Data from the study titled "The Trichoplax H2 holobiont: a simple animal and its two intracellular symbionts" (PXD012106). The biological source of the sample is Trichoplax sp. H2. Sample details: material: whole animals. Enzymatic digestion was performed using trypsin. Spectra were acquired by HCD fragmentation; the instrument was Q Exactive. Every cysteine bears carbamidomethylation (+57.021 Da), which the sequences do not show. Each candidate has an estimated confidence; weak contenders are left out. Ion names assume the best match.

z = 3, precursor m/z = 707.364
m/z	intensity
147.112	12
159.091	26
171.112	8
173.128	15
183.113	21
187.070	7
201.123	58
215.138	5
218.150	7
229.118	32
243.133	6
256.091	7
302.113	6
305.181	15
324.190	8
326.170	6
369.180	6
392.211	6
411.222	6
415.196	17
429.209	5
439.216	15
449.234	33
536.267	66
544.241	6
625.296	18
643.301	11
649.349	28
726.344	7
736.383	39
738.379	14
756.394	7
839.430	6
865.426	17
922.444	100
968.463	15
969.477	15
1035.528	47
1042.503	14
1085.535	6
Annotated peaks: 147.112 = y1, 218.150 = y2, 305.181 = y3, 392.211 = y4, 449.234 = y5, 536.267 = y6, 649.349 = y7, 736.383 = y8, 865.426 = y9, 922.444 = y10, 1035.528 = y11, 229.118 = b2, 643.301 = b5, 756.394 = b6, 324.190 = b3-H2O, 439.216 = b4-H2O, 625.296 = b5-H2O, 738.379 = b6-H2O, 968.463 = b8-H2O, 201.123 = a2, 171.112 = int(IG), 187.070 = int(GE), 215.138 = int(IE-CO), 243.133 = int(IE), 302.113 = int(DW), 415.196 = int(LDW), 429.209 = int(WIE), 544.241 = int(DWIE), 159.091 = immonium W
ID: EVLDWIETVIGESLSGSSAK (99%)
Modified residues: none
Formula: C93H150N22O34
Calculated monoisotopic mass: 2119.0685 Da
Intensity explained: 85%
From protein: Calponin-homology (CH) domain-containing protein (TRIADDRAFT_25453, B3RX68)
Observed mass: 2119.070 Da
Stretches of unproven order: E1-V2, L3-W5, E7-V9